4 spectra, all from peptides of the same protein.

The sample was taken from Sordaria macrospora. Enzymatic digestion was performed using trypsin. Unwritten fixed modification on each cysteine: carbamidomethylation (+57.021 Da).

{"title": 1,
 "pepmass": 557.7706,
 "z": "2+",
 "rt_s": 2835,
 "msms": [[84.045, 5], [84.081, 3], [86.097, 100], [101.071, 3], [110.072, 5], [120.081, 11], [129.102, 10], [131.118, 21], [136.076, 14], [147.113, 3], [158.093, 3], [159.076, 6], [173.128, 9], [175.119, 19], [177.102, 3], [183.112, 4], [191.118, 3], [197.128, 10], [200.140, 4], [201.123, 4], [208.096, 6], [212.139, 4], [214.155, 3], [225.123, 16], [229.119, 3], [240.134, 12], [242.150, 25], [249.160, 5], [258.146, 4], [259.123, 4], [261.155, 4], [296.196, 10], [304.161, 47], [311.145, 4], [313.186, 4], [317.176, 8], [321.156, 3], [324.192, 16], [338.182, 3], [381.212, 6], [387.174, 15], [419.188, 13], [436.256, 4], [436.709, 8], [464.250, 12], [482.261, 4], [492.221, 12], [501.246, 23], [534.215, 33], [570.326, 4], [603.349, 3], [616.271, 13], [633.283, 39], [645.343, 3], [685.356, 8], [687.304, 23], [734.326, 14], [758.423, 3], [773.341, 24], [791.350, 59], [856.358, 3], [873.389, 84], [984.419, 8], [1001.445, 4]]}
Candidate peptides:
1. (-17.03)-QLVGTVDDER, near certain, 99%
Interpreted peaks:
84.05  a1
86.10  imm(L/I)
101.07  imm(Q)
158.09  y1-NH3
159.08  int GT
173.13  int TV-CO
175.12  y1
183.11  int TV-H2O
197.13  a2
201.12  int TV
208.10  b2-NH3
225.12  b2
240.13  int VGT-H2O
258.15  int VGT
296.20  a3
304.16  y2
324.19  b3
381.21  b4
387.17  y7-H2O++
419.19  y3
436.71  y8-H2O++
464.25  b5-H2O
482.26  b5
534.22  y4
633.28  y5
734.33  y6
773.34  y7-H2O
791.35  y7
873.39  y8-NH3
Likely co-fragmented peptide: IQWADYYR (2+), giving b2 242.15, y2 338.18, y3 501.25, y4 616.27, y5 687.30, y7 1001.45

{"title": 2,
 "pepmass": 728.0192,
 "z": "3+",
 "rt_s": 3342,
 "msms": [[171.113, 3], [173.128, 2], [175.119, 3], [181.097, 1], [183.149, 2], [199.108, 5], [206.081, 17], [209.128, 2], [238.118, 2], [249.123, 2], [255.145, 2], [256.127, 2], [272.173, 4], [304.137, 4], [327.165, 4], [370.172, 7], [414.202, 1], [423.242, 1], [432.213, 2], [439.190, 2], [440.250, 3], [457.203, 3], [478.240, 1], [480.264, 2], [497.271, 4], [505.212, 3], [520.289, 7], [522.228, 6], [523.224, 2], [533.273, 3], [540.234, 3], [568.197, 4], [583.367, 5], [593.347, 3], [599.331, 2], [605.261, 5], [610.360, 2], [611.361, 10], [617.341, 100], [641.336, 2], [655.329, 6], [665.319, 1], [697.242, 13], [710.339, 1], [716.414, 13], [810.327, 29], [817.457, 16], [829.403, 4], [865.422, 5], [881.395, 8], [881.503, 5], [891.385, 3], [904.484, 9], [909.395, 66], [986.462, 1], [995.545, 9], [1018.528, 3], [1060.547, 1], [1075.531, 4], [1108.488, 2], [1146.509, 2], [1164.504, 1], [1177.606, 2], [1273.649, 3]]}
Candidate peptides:
1. DEEGHELVPTGNSTVPTFPR, near certain, 99%
Interpreted peaks:
171.11  int PT-CO
175.12  y1
181.10  int PT-H2O
199.11  int PT
238.12  int PTG-H2O
249.12  int TF
255.15  y2-NH3
256.13  int PTG
272.17  y2
370.17  int PTGN
457.20  int PTGNS
520.29  y4
568.20  b5
599.33  y5-H2O
617.34  y5
697.24  b6
716.41  y6
810.33  b7
817.46  y7
881.40  a8
891.39  b8-H2O
904.48  y8
909.40  b8
1018.53  y9
1146.51  b11-H2O
1164.50  b11
1273.65  y12

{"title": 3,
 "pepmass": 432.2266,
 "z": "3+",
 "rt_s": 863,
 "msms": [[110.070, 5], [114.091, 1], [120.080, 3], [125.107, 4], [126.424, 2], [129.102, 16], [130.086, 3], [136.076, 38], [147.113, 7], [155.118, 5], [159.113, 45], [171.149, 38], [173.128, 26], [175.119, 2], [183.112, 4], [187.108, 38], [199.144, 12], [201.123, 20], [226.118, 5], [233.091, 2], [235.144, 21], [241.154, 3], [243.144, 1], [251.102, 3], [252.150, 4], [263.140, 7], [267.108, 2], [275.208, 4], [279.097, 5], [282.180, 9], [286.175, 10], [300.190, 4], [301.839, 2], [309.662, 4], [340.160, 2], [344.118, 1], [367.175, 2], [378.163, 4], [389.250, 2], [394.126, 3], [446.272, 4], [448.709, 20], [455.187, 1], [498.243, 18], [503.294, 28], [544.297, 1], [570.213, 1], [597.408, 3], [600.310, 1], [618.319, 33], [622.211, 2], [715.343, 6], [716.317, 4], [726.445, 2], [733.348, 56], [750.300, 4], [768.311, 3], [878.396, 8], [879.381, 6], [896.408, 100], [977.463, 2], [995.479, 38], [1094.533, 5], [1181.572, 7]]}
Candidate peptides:
1. LSVVYDDGGNKK, near certain, 99%
Interpreted peaks:
129.10  y1-H2O
130.09  y1-NH3
136.08  imm(Y)
147.11  y1
159.11  int SV-CO
171.15  int VV-CO
173.13  a2
183.11  b2-H2O
187.11  int SV
199.14  int VV
201.12  b2
235.14  int VY-CO
243.14  int NK
251.10  int YD-CO
252.15  y5++
263.14  int VY
275.21  y2
279.10  int YD
282.18  b3-H2O
286.18  int SVV
300.19  b3
309.66  y6++
344.12  int DGGN
367.18  y7++
378.16  int VYD
389.25  y3
394.13  int YDD
446.27  y4
448.71  y8++
498.24  y9++
503.29  y5
600.31  y6-H2O
618.32  y6
715.34  y7-H2O
716.32  y7-NH3
733.35  y7
878.40  y8-H2O
879.38  y8-NH3
896.41  y8
977.46  y9-H2O
995.48  y9
1181.57  y11

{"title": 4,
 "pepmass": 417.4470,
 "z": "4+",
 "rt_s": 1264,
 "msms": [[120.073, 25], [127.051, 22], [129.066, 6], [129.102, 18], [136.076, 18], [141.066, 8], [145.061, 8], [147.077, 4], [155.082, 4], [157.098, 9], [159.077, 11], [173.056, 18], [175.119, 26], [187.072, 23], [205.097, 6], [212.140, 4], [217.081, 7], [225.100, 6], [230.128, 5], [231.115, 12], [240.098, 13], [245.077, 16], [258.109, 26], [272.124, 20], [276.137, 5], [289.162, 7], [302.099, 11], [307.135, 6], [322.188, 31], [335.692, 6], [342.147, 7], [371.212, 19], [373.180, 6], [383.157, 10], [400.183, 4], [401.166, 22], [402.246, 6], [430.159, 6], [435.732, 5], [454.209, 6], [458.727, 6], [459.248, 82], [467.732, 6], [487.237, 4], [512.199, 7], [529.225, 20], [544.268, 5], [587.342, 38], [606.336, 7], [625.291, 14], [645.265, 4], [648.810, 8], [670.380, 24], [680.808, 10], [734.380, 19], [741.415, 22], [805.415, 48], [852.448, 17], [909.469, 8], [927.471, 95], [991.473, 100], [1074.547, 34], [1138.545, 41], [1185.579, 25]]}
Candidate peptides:
1. VGDEQFGEAM(+15.99)KHFR, near certain, 99%
Interpreted peaks:
129.10  a2
145.06  int GD-CO
157.10  b2
159.08  int GE-CO
173.06  int GD
175.12  y1
187.07  int GE
205.10  int FG
217.08  int DE-CO
230.13  y3++
240.10  int EQ-H2O
245.08  int DE
258.11  int EQ
272.12  b3
276.14  int M(+15.99)K
302.10  int GDE
322.19  y2
383.16  b4-H2O
401.17  b4
430.16  int GDEQ
435.73  y7-CH4SO++
458.73  y7-H2O++
459.25  y3
467.73  y7++
487.24  y8-H2O++
512.20  b5-NH3
529.23  b5
587.34  y4
625.29  y10-NH3++
670.38  y5-CH4SO
734.38  y5
741.42  y6-CH4SO
805.42  y6
991.47  y8
1074.55  y9-CH4SO
1138.55  y9

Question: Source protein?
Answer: Chalcone isomerase domain-containing protein (SMACR_03921, A0A8S8ZZH1).

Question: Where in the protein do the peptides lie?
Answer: DEEGHELVPTGNSTVPTFPR (121-140), VGDEQFGEAMKHFR (282-295), LSVVYDDGGNKK (319-330), QLVGTVDDER (338-347).

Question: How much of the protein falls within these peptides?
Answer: 56 of its 391 residues (14%).